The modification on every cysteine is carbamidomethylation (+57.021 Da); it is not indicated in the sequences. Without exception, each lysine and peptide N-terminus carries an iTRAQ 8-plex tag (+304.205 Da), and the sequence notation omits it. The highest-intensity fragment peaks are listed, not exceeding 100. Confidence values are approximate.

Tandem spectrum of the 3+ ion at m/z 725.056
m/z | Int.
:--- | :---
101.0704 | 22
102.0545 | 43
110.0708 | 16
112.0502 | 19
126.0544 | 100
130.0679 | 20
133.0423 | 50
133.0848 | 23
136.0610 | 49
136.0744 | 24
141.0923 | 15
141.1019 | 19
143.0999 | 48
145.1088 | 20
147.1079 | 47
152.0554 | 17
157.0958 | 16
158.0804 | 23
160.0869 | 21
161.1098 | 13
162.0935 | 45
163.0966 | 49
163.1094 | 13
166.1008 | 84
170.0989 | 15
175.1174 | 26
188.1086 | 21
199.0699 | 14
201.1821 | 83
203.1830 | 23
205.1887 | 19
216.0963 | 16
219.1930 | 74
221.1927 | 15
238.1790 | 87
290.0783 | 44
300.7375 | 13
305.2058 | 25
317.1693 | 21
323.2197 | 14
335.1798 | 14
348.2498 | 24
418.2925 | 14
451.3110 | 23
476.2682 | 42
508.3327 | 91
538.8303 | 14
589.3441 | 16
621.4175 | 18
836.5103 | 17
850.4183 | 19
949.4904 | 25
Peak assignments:
mz,ion
451.31,y1 +K
508.33,y2 +G
621.42,y3 +I
836.51,y5 +SQ
476.27,b2 +GN
589.34,b3 +L
850.42,b5 +CT
949.49,b6 +V
101.07,immonium Q
102.05,immonium E
133.04,immonium C(cam)
305.21,tag ion
Proposed peptide: GNLCTVCEVSQIGK (90%)
Modifications: only the fixed ones
Elemental formula: C77[13C]14H157N25[15N]2O29S2
Calculated monoisotopic mass: 2172.1492 Da
Intensity explained: 24%
Bond coverage: 8 of 13
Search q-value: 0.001
Source protein: Coatomer subunit alpha (alphaCOP, O77285)
Residues: 1208-1221
Protein's organism: Drosophila melanogaster
Measured neutral mass: 2172.146 Da
Residues the ladder does not order: G1-N2, C4-T5, C7-V9, S10-Q11

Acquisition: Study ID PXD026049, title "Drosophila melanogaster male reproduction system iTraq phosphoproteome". The sample analysed here came from Drosophila melanogaster. Sample conditions: material: male reproductive system (testis, accessory gland, ejaculatory duct, ejaculatory bulb); extract: TiO2 phosphopeptide enrichment; mixed conditions: Wolbachia wMel-infected and uninfected males, 3 replicates each. The sample was digested using trypsin. How were the spectra acquired? On Q Exactive HF, using HCD.